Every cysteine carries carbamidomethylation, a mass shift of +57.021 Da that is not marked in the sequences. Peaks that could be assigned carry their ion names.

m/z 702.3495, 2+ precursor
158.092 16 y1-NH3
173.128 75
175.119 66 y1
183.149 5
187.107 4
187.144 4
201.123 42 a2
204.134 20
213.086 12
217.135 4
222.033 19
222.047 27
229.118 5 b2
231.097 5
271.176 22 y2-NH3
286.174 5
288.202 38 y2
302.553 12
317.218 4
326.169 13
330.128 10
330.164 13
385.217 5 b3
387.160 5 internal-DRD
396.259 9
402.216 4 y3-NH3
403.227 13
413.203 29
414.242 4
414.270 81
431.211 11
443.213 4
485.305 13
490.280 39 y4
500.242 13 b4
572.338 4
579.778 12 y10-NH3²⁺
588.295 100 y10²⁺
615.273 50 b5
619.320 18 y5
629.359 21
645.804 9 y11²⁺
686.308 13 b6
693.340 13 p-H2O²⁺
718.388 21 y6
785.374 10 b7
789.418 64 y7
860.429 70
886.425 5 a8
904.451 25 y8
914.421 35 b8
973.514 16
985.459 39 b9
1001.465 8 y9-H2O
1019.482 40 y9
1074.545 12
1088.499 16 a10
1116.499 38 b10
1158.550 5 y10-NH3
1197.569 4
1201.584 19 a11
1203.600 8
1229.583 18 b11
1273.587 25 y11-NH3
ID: IDRDDAVEAMLR (high, 99%)
Formula: C57H98N18O21S
Theoretical neutral mass: 1402.6875 Da
Share of listed intensity explained: 61%
Bond coverage: 11 of 11
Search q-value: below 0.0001
Source protein: NADP-dependent oxidoreductase domain-containing protein (KK1_040489, A0A151R6K6)
Organism: Cajanus cajan

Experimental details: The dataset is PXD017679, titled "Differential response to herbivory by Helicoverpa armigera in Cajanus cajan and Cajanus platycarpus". Organism: Cajanus cajan. Conditions of this sample: material: leaf. The digesting enzyme was trypsin. The measurements were made on Q Exactive HF.